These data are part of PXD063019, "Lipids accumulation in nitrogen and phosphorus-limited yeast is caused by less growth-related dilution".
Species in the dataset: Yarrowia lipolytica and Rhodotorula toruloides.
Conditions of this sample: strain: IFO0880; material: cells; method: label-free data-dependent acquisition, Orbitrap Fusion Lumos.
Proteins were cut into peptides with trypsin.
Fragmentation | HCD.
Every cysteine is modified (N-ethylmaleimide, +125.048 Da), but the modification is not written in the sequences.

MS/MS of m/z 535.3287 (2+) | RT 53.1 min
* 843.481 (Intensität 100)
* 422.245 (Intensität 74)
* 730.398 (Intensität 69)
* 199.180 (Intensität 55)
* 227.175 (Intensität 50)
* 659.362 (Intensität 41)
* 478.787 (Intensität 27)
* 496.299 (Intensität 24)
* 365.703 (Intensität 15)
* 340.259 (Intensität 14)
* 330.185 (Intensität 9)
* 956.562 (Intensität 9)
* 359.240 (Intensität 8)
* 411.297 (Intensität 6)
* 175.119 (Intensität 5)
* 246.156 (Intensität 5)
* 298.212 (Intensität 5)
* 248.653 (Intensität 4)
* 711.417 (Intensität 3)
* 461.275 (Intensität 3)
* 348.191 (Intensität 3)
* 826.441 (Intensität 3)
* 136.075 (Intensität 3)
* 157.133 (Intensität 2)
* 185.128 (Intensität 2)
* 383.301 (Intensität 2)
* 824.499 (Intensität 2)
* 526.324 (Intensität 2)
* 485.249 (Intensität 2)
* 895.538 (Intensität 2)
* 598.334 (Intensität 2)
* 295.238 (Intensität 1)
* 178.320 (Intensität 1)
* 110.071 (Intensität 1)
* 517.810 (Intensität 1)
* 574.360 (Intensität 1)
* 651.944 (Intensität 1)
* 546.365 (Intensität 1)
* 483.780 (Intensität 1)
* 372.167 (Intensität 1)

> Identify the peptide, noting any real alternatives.
LLLAYHLAR [99%]

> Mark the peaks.
y1 175.119; y2 246.156; y3 359.240; y4 496.299; y4 2+ 248.653; y5 659.362; y5 2+ 330.185; y6 730.398; y6 2+ 365.703; y7 843.481; y7 2+ 422.245; y8 956.562; y8 2+ 478.787; b2 227.175; b3 340.259; b4 411.297; b5 574.360; b6 711.417; b7 824.499; b8 895.538; a2 199.180; a4 383.301; a5 546.365; precursor-H2O 2+ 526.324; LA-CO internal 157.133; LA internal 185.128; LLA internal 298.212; LAY internal 348.191; AYH internal 372.167; LLAY internal 461.275; LAYH internal 485.249; immonium H 110.071; immonium Y 136.075

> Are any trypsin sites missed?
No missed cleavages.

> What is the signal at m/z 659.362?
The ion y5 accounts for m/z 659.362: the last 5 residues (YHLAR), charge 1+.

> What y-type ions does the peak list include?
y1, y2, y3, y4, y5, y6, y7 and y8.